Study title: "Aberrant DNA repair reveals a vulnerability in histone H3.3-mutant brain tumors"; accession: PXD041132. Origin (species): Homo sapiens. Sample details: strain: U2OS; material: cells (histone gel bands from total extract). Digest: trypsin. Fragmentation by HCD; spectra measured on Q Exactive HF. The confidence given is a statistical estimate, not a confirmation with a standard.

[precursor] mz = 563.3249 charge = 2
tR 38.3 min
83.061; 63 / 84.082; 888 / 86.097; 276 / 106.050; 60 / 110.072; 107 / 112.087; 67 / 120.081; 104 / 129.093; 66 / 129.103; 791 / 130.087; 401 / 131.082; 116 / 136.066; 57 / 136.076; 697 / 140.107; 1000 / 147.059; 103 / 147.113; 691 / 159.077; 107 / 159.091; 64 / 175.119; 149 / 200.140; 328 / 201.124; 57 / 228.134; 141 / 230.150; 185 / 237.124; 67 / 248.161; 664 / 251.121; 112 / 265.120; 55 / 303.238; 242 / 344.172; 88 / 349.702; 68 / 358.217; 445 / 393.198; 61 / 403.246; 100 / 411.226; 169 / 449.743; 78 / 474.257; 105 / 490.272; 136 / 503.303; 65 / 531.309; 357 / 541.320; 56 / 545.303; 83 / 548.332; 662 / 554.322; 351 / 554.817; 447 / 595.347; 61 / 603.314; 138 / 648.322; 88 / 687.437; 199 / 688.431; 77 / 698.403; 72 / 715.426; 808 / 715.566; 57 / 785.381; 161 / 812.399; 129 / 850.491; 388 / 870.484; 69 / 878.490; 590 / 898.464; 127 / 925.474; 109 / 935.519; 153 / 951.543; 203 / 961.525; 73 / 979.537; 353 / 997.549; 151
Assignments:
y1 147.11
y2 248.16
y3 411.23
y4 595.35
b3 403.25
b4 531.31
b5 715.43
b5++ 358.22
b6 878.49
b7 979.54
b7++ 490.27
y1-H2O 129.10
y1-NH3 130.09
y2-H2O 230.15
b5-NH3 698.40
b5-NH3++ 349.70
b7-H2O 961.53
a5 687.44
a6 850.49
a7 951.54
precursor-H2O++ 554.32
precursor-NH3++ 554.82
YT-CO internal 237.12
YT internal 265.12
immonium K-NH3 84.08
immonium R-NH3 112.09
immonium F 120.08
immonium Y 136.08
Ranking:
#1 RVFQK[Propionyl]YTK: highly likely
Modified residues: propionylation on K5
Intensity explained: 63%
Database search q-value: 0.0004
Precursor neutral mass: 1124.635 Da